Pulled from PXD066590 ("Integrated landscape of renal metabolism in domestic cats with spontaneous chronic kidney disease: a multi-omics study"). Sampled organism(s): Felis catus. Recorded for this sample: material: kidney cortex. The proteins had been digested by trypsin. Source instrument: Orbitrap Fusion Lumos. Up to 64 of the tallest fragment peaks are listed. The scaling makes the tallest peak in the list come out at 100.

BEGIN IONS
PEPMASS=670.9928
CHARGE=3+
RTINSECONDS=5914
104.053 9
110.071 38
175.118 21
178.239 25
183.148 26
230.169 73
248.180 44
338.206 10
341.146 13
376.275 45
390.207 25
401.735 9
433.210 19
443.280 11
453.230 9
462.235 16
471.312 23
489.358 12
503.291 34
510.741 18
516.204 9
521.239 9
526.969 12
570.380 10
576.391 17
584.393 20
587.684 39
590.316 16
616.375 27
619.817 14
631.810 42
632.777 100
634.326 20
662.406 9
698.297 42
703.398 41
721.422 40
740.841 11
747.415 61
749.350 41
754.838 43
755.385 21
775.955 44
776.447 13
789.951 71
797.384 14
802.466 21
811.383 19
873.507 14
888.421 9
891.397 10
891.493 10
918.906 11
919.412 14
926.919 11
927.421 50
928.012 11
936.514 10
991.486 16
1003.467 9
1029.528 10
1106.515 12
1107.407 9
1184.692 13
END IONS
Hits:
#1 [TMT6plex]-C[Carbamidomethyl]MLDRDEDMLITGGR	confident, 99%
Calculated mass: 2009.9536 Da
Explained intensity: 40%
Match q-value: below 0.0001
Source protein: Xanthine dehydrogenase/oxidase (XDH, Q9MYW6)
Protein positions: 824-838
Organism: Felis catus
Precursor neutral mass: 2009.957 Da
Residues whose order the peaks leave open: C1-M2, E7-D8, T12-G14
Fragment matches: imm(M) at 104.05 | y1 at 175.12 | cleaved tag at 230.17 | b5 2+ at 453.23 | y5 at 503.29 | b6 2+ at 510.74 | internal DRDE at 516.20 | b2 at 521.24 | y6 at 616.38 | y11 2+ at 631.81 | b8 2+ at 632.78 | b3 at 634.33 | b9 2+ at 698.30 | y7 at 747.42 | b4 at 749.35 | b10 2+ at 754.84 | b11 2+ at 811.38 | b5-NH3 at 888.42 | y9 at 991.49 | y10 at 1106.52